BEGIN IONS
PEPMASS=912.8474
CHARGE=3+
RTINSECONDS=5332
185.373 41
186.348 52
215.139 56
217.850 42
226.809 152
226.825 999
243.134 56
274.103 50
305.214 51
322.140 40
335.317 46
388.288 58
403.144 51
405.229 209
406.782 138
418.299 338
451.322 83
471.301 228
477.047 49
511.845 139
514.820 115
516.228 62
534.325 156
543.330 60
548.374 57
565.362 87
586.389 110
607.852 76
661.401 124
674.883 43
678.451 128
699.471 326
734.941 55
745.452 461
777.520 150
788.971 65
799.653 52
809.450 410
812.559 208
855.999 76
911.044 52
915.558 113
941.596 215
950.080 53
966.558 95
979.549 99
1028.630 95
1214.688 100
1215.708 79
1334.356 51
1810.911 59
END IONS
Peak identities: 274.103: internal ESG; 305.214: whole tag; 403.144: internal ESGE; 405.229: y4²⁺; 418.299: b1; 451.322: y1; 565.362: y2; 586.389: b3; 699.471: b4; 745.452: y4-CH4SO; 809.450: y4; 812.559: b5; 915.558: y6-CH4SO; 941.596: b6; 979.549: y6; 1028.630: b7; 1214.688: b9
Proposed peptide: [TMTpro]-IPALIESGELESTIGLPM[Oxidation]NK[TMTpro], 0.99
PTMs: a TMTpro tag on the N-terminus, oxidation on M18 and a TMTpro tag on K20
Mass error: -2.6 ppm
Backbone bonds with an ion: 11 of 19
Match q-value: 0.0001

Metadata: Cleaved with trypsin. Spectra were acquired on Orbitrap Fusion Lumos.